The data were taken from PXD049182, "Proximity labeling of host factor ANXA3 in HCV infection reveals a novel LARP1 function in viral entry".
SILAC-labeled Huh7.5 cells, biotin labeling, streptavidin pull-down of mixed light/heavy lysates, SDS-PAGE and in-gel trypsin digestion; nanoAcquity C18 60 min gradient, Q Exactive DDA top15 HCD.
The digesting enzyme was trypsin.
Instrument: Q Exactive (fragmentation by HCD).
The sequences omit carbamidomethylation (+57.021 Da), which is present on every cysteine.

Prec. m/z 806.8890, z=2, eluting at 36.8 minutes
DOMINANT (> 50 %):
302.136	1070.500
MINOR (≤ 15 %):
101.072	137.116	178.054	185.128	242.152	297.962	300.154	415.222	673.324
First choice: SDVLQPGAEVTTDDR(+10.01), high, 90%
Error: +1.2 ppm | From protein: Protein transport protein Sec24C (SEC24C, P53992) | Neutral mass: 1611.763 Da | Order taken from the database: S1-V3, P6-D13
Peak annotations: 1070.500 = y10, 302.136 = b3, 300.154 = y2, 415.222 = b4, 242.152 = int(LQ), 185.128 = y1, 101.072 = Imm-Q